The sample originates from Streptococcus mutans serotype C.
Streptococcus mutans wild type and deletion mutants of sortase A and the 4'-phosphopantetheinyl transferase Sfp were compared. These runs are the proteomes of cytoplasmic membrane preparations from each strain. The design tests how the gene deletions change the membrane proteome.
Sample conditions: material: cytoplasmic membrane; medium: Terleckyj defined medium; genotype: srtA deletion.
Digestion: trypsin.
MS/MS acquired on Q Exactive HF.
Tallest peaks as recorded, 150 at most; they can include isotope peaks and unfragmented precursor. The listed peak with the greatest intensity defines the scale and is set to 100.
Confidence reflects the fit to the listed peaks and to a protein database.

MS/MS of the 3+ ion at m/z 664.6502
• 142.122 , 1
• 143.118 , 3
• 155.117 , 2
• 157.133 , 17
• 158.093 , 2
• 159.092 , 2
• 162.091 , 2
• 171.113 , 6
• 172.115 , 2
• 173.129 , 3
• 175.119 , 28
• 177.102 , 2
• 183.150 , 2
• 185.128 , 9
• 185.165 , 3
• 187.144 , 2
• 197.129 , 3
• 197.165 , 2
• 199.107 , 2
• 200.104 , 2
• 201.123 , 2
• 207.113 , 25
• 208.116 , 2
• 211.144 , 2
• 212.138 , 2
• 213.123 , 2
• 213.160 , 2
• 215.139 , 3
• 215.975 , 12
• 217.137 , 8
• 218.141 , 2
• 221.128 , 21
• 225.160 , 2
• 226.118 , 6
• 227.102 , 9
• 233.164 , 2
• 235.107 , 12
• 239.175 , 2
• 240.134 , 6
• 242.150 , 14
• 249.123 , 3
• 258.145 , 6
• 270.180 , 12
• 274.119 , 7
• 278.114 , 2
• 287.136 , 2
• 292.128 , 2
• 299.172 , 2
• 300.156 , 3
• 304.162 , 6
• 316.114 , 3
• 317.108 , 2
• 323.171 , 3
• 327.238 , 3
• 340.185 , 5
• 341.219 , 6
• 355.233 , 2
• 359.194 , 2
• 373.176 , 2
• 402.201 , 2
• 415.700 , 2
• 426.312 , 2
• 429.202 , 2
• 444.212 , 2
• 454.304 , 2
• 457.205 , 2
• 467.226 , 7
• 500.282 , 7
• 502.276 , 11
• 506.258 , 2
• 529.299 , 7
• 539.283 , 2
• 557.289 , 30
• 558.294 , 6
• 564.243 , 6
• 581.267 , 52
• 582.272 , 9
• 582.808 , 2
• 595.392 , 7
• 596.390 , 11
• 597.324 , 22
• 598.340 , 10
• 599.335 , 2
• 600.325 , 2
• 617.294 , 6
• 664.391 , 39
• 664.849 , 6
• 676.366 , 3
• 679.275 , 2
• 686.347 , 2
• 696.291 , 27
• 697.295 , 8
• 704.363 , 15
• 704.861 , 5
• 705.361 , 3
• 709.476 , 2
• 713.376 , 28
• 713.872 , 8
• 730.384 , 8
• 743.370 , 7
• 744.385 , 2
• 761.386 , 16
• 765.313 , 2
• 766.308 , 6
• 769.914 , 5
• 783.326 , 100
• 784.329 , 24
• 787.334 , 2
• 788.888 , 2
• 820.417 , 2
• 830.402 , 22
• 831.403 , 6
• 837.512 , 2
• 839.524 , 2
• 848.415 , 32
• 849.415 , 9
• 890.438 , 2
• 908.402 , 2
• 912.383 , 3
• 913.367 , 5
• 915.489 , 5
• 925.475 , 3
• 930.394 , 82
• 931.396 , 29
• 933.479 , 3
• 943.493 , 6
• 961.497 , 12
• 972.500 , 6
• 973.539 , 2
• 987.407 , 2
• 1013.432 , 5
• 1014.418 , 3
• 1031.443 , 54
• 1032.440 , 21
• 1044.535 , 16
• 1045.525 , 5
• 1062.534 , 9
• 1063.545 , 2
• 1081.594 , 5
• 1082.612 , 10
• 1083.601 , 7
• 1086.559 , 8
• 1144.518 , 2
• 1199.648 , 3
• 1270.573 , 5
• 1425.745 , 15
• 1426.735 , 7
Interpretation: KEDALFGSLTFSDNYER, 99%
Modifications: none
Molecular formula: C88H130N22O31
Stretches of unproven order: K1-E2
Explained peaks: y6 783.326; y7 930.394; y8 1031.443; y4 581.267; b8 848.415; b5 557.289; y7 iso1 931.396; y1 175.119; y5 696.291; FS-CO internal 207.113; y6 iso1 784.329; b8-H2O 830.402; y8 iso1 1032.440; TF-CO internal 221.128; AL-CO internal 157.133; b7 761.386; b10-H2O 1044.535; b6 704.363; b9 961.497; FS internal 235.107; b10 1062.534; y4 iso1 582.272; b8 iso1 849.415; AL internal 185.128; y5 iso1 697.295; b7-H2O 743.370; FGS-H2O internal 274.119; y3 467.226; a5 529.299; b8-H2O iso1 831.403; y6-NH3 766.308; y2 304.162; b2 258.145; y4-NH3 564.243; b9-H2O 943.493; b5 iso1 558.294; b2-H2O 240.134; b10-NH3 1045.525; y11-H2O 1270.573; y7-NH3 913.367; y8-H2O 1013.432; b6 iso1 705.361; y8-NH3 1014.418; a6 676.366; SL-CO internal 173.129; EDA internal 316.114; LT internal 215.139; DAL internal 300.156; TF internal 249.123; y7-H2O 912.383; LT-H2O internal 197.129; LT-CO internal 187.144; b3 373.176; FGS internal 292.128; FS-CO internal iso1 208.116; b6-H2O 686.347; b4 444.212; y5-NH3 679.275; b8-H2O^2 415.700; SL internal 201.123; y1-NH3 158.093; a8 820.417; y9 1144.518; y6-H2O 765.313; GSLT internal 359.194; b10 iso1 1063.545; b5-H2O 539.283; SDN internal 317.108; y2-NH3 287.136; NY internal 278.114